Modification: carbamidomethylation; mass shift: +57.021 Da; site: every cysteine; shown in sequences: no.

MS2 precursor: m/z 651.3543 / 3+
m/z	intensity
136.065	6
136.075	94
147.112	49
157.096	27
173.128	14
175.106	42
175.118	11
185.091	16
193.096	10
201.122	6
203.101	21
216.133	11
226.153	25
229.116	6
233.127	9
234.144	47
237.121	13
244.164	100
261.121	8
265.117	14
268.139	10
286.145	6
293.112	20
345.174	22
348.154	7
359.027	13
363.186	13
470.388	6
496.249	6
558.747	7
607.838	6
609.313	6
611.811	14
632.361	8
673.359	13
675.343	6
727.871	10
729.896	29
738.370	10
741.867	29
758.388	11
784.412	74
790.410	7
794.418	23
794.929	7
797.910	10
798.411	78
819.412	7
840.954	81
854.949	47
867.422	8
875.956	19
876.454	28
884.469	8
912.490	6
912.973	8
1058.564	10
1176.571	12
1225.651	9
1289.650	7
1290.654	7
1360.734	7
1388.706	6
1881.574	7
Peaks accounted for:
ion	m/z
Imm-Y	136.075
y1	147.112
y2-18	226.153
y2	244.164
b2	268.139
b4	496.249
y10(2+)	607.838
b10(2+)	611.811
b6	738.370
b12(2+)	741.867
b13(2+)	798.411
b14(2+)	854.949
b7	867.422
y15-17(2+)	912.490
Peptide call: (-17.03)-QRVELEEQARPYLIPK (0.99)
PTMs: cyclisation to pyroglutamate on the N-terminus | Calculated monoisotopic mass: 1951.0527 Da | Mass error: -6.0 ppm | Explained intensity: 38% | Cleavages seen: 9 of 15 | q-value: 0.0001 | Protein's organism: Nitrospira moscoviensis | Residues the ladder does not order: Q1-R2, V3-E4, L5-E6, Q8-R10, P11-Y12

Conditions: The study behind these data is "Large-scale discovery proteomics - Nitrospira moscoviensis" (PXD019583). The sample was obtained from Nitrospira moscoviensis. Sample details: run type: fraction series; strain: M-1; genome: NZ_CP011801.1; material: cells; medium: NOB mineral salts medium with nitrite; setting: membrane bioreactor, steady state; extract: soluble protein fraction, high pH reversed-phase fractionated; fraction: high pH fraction 4. The enzyme used for digestion was trypsin. The instrument was Q Exactive.